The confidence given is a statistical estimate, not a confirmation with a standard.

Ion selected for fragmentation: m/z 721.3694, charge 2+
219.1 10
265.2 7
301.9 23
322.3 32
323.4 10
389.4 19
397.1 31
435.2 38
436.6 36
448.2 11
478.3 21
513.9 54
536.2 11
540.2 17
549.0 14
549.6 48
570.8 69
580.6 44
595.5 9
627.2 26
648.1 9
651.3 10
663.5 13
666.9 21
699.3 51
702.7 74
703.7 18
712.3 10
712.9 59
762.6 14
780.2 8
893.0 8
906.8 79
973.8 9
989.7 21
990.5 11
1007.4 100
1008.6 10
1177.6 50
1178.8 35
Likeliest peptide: LEGLTDEINFLR with a sodium ion in place of a proton (+21.982 Da) (unlocalised)
Confidence: 0.90
Close rivals: nothing close
Organism: Homo sapiens; Precursor neutral mass: 1440.724 Da
Explained peaks: 549.0 [y4], 1177.6 [y10], 265.2 [b2], 322.3 [b3], 536.2 [b5], 651.3 [b6], 780.2 [b7], 435.2 [y3 or b4], 1007.4 [y8 or b9], 712.3 [precursor-H2O²⁺], 1178.8 [y10 13C]

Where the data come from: Organism: Homo sapiens. Peptides were generated by digestion with trypsin. MS2 resolution: low (0.5 m/z tolerance).